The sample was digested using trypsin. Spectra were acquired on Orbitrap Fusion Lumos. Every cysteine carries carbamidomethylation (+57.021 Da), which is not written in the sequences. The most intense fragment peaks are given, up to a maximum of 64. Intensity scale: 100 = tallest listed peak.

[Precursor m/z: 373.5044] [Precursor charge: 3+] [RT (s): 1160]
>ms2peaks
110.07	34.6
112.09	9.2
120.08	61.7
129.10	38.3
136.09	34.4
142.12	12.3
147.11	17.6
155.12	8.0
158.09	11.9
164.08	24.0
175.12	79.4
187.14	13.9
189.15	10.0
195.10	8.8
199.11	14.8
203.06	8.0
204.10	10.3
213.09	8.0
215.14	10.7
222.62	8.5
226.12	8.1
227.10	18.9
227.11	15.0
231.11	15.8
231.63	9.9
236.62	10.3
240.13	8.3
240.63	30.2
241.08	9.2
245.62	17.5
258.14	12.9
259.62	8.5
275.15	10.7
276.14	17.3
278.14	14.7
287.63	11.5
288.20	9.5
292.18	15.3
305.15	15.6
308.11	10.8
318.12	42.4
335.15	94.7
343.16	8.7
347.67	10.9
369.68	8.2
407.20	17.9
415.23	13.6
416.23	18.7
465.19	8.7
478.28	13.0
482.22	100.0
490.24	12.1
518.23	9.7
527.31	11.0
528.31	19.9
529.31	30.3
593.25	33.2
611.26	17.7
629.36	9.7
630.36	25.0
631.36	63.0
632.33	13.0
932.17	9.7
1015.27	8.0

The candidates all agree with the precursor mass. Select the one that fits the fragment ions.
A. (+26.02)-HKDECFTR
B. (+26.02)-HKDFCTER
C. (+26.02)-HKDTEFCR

Best fit: C

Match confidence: 0.90
Peak labels: 482.22: y3, 335.15: y2, 175.12: y1, 120.08: Imm-F, 318.12: y2-NH3, 110.07: Imm-H, 136.09: a1, 593.25: y4-H2O, 164.08: b1, 407.20: b3, 611.26: y4, 245.62: b4-H2O 2+, 292.18: b2, 490.24: b4-H2O, 158.09: y1-NH3, 308.11: internal-FC, 275.15: b2-NH3, 204.10: b3 2+, 112.09: Imm-R-NH3, 195.10: b3-H2O 2+, 465.19: y3-NH3